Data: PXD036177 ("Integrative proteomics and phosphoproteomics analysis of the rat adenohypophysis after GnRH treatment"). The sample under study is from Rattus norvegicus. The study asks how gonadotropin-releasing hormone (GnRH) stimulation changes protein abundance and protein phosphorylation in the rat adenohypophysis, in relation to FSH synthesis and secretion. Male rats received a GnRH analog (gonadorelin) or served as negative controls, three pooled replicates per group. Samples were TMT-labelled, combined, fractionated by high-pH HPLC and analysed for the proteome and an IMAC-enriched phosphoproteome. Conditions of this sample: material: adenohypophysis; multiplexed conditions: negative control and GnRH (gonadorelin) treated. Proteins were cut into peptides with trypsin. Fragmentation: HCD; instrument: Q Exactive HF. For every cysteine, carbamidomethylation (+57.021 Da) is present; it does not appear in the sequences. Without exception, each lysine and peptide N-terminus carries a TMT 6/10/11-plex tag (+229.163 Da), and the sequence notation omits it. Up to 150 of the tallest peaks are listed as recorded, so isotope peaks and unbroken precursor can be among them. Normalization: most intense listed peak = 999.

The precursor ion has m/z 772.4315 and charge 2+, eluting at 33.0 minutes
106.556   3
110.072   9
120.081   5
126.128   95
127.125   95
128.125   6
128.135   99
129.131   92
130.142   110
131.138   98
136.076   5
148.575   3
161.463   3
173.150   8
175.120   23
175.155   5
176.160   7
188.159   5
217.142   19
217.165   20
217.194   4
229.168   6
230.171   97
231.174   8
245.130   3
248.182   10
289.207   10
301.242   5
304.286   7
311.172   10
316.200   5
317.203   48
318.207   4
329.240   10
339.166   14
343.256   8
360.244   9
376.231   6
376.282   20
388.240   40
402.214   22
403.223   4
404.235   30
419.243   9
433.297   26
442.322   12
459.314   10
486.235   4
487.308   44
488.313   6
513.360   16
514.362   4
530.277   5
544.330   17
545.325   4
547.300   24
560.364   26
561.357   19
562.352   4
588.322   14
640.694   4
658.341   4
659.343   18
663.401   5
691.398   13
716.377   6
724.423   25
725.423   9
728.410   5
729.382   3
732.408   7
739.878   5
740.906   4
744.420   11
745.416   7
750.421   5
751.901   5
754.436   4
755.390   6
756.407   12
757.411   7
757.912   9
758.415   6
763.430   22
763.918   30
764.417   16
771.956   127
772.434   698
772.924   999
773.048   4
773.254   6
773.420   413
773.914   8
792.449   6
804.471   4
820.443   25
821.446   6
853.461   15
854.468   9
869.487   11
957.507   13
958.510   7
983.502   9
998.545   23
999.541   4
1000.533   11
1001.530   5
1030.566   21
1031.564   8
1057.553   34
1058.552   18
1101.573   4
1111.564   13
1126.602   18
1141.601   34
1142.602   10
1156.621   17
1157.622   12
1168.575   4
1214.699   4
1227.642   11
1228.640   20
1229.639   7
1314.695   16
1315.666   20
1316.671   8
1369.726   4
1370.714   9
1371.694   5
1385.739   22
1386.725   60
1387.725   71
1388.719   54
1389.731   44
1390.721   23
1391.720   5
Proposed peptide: SAVGFEYQGK
Reliability: confident, 99%
Molecular formula: C65[13C]8H112N14[15N]2O20 | Error: +2.4 ppm | Share of listed intensity explained: 43% | Bond coverage: 9 of 9 | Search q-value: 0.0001
Peak identities: imm. F 120.08; tag reporter 126.13; tag reporter 127.13; tag reporter 128.13; tag reporter 128.14; tag reporter 129.13; tag reporter 130.14; tag reporter 131.14; imm. Y 136.08; tag ion 230.17; tag ion 13C 231.17; a1 289.21; b1 317.20; b1 13C 318.21; a2 360.24; b2 388.24; y2 433.30; a3 459.31; b3 487.31; b3 13C 488.31; b4 544.33; y3 561.36; a5 663.40; b5 691.40; y4 724.42; y4 13C 725.42; parent-18^2 763.43; parent-17^2 763.92; parent-17^2 13C 764.42; parent^2 772.43; a6 792.45; b6 820.44; b6 13C 821.45; y5 853.46; y5 13C 854.47; b7 983.50; y6 1000.53; y6 13C 1001.53; y7 1057.55; y7 13C 1058.55; b8 1111.56; y8 1156.62; y8 13C 1157.62; b9 1168.58
Likely co-fragmented peptide: SSPSPALEQPFR, 2+, precursor 772.92. Ions: y1 175.12; b2 404.24; y3 419.24; y4 547.30; b4 588.32; b6 756.41; b9 1126.60; y10 1141.60; y11 1228.64; b11 1370.71